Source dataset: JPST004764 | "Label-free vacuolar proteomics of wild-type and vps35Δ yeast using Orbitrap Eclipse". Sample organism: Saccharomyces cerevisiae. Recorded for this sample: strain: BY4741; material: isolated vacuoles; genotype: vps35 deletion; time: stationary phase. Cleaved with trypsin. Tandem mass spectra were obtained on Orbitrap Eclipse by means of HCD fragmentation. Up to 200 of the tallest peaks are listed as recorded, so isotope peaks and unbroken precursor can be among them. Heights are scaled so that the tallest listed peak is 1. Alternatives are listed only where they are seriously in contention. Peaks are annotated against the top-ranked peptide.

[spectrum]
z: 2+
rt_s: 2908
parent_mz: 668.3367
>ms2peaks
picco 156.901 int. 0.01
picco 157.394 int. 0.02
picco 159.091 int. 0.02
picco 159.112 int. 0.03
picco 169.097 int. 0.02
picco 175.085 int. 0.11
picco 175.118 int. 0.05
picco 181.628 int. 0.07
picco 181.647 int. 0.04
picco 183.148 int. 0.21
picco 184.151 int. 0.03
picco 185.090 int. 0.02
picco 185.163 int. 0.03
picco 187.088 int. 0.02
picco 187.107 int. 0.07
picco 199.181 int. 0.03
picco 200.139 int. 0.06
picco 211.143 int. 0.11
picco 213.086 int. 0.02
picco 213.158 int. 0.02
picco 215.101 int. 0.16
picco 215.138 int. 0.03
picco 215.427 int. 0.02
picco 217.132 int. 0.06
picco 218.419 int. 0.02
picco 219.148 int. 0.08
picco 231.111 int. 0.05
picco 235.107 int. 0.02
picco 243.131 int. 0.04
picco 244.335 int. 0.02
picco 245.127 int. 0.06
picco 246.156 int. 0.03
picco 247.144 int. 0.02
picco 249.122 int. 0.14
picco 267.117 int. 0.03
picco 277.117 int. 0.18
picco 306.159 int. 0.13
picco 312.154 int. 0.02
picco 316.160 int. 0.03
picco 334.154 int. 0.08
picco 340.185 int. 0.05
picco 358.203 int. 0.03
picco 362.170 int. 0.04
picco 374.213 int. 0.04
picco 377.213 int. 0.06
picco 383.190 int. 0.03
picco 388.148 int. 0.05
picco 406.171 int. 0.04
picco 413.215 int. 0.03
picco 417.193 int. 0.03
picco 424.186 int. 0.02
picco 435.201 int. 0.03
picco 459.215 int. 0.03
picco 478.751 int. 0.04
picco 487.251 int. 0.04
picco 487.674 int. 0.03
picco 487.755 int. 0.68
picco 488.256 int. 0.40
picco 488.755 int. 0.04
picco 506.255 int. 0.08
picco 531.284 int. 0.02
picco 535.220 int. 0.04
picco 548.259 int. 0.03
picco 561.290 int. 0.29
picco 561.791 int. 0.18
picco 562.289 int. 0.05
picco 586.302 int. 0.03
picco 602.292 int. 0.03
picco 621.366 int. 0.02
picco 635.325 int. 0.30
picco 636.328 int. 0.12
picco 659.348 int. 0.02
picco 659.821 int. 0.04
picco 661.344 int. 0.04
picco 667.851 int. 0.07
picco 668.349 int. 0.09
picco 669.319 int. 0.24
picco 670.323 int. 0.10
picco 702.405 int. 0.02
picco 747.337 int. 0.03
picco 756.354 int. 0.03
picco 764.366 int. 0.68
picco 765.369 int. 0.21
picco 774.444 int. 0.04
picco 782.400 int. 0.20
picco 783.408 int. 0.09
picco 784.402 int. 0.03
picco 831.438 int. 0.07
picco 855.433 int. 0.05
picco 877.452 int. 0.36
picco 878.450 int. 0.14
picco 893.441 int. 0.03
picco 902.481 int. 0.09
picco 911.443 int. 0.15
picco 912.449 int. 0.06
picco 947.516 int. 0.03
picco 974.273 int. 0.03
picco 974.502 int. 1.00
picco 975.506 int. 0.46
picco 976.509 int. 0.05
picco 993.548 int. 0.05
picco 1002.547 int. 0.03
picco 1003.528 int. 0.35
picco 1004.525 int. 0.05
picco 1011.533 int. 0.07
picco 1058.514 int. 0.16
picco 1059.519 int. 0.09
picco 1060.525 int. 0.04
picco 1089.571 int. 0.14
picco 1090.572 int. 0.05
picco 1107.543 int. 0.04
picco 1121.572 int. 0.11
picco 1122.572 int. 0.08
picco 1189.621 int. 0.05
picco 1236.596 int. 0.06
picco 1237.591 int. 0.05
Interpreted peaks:
- y1, 175.12
- int. PI-CO, 183.15
- int. PI-CO isotope, 184.15
- a2, 187.11
- int. PI, 211.14
- b2, 215.10
- int. IE-CO, 215.14
- int. FP-CO, 217.13
- int. IE, 243.13
- int. FP, 245.13
- y2, 246.16
- int. PIE, 340.19
- b3, 362.17
- y3, 374.21
- y8-H2O 2+, 478.75
- int. FPIE, 487.25
- y8 2+, 487.76
- y8 2+ isotope, 488.26
- y8 2+ 2nd isotope, 488.76
- y9 2+, 561.29
- y9 2+ isotope, 561.79
- y9 2+ 2nd isotope, 562.29
- y5, 635.33
- y5 isotope, 636.33
- prec-NH3 2+, 659.82
- y6-NH3, 747.34
- y6, 764.37
- y6 isotope, 765.37
- y7, 877.45
- y7 isotope, 878.45
- y8, 974.50
- y8 isotope, 975.51
- y8 2nd isotope, 976.51
- y9, 1121.57
- y9 isotope, 1122.57
- y10, 1236.60
- y10 isotope, 1237.59
ID: VDFPIEFNQAR [0.99]
Modified residues: none
Mass error: -2.3 ppm
Explained intensity: 58%
Bonds covered: 9 of 10
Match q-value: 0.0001
Measured neutral mass: 1334.659 Da
Order not fixed by the main ion series: F7-N8
Probably mixed in: EFFELYETTR/2 at m/z 667.82, with b2 277.12, y3 377.21, b3 424.19, y4 506.26, y5 669.32, y6 782.40, y7 911.44, y8 1058.51